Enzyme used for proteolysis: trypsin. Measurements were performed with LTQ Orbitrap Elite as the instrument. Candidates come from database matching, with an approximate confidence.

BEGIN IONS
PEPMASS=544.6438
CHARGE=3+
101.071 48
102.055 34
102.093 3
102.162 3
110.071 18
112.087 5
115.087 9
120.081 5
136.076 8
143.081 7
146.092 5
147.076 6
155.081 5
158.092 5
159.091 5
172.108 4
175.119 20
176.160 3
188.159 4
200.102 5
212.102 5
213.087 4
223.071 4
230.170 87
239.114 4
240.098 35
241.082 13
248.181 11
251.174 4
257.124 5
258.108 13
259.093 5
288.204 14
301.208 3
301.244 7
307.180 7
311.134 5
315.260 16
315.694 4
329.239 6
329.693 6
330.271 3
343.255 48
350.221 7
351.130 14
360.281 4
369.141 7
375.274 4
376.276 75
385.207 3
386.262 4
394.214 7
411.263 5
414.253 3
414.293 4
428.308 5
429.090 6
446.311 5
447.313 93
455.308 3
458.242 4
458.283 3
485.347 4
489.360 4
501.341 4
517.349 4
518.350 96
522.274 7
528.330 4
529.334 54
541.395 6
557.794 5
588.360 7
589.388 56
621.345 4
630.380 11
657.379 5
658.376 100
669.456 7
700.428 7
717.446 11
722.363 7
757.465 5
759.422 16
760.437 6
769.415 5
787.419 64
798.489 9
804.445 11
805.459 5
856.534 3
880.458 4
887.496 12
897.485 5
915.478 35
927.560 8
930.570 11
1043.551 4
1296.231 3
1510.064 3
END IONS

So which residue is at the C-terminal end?
K (lysine).

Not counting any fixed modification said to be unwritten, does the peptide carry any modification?
Yes. Present: a TMT 6/10/11-plex tag on the N-terminus and a TMT 6/10/11-plex tag on K10.

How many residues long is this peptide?
10 residues long.

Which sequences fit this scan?
(tmt)-LWEEQQAAAK(tmt) - 99%

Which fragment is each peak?
| m/z | ion |
|---|---|
| 376.276 | y1 |
| 447.313 | y2 |
| 518.350 | y3 |
| 589.388 | y4 |
| 717.446 | y5 |
| 343.255 | b1 |
| 529.334 | b2 |
| 658.376 | b3 |
| 787.419 | b4 |
| 915.478 | b5 |
| 769.415 | b4-H2O |
| 315.260 | a1 |
| 501.341 | a2 |
| 630.380 | a3 |
| 759.422 | a4 |
| 115.087 | AA-CO internal |
| 143.081 | AA internal |
| 172.108 | QA-CO internal |
| 200.102 | QA internal |
| 240.098 | EQ-H2O internal |
| 241.082 | EE-H2O internal |
| 257.124 | QQ internal |
| 258.108 | EQ internal |
| 259.093 | EE internal |
| 101.071 | imm Q |
| 102.055 | imm E |
| 159.091 | imm W |
| 230.170 | cleaved tag |

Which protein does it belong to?
Glucosidase 2 subunit beta (Prkcsh, F7EM53), residues 196 to 205.

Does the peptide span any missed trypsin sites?
None.

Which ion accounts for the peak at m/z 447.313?
The m/z 447.313 peak is y2, meaning the last 2 residues (AK), charge 1+.